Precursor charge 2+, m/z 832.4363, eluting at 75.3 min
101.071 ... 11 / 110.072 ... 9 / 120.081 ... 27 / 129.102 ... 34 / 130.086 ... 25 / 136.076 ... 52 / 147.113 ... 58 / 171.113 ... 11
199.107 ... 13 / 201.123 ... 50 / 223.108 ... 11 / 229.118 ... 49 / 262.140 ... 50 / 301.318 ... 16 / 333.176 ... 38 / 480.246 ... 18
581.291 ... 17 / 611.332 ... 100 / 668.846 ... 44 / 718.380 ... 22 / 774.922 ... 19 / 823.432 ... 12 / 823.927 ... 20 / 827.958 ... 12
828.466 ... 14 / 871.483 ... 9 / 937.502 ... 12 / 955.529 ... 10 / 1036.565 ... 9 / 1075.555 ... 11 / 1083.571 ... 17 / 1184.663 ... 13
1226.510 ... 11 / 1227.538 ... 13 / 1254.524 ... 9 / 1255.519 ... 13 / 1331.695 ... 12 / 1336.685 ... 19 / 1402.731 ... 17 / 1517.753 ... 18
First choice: DIVN(+0.98)GLRSVQTFADK
Estimated confidence: 0.98
Lower-ranked matches: none
Modified residues: deamidation on N4
Elemental formula: C72H118N20O25
Calculated mass: 1662.8577 Da
Precursor error: +0.2 ppm
Explained intensity: 76%
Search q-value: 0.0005
Residues whose order the peaks leave open: G5-Q10
Matched peaks:
- 147.113: y(1)
- 262.140: y(2)
- 333.176: y(3)
- 480.246: y(4)
- 581.291: y(5)
- 611.332: y(11)^2+
- 1336.685: y(12)
- 668.846: y(12)^2+
- 718.380: y(13)^2+
- 774.922: y(14)^2+
- 229.118: b(2)
- 1083.571: b(10)
- 1331.695: b(12)
- 1402.731: b(13)
- 1517.753: b(14)
- 129.102: y(1)-H2O
- 130.086: y(1)-NH3
- 937.502: b(9)-H2O
- 201.123: a(2)
- 823.432: precursor-H2O^2+
- 823.927: precursor-NH3^2+
- 171.113: int GL
- 101.071: immonium Q
- 120.081: immonium F

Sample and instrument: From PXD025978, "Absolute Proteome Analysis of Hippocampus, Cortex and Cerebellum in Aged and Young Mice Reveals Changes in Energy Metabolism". Sample species: Mus musculus. Experimental condition: strain: C57BL/10J; extract: SDS lysate, MED FASP LysC and trypsin digest. Digestion of the proteins employed trypsin. Mass spectrometer Q Exactive HF, fragmentation HCD.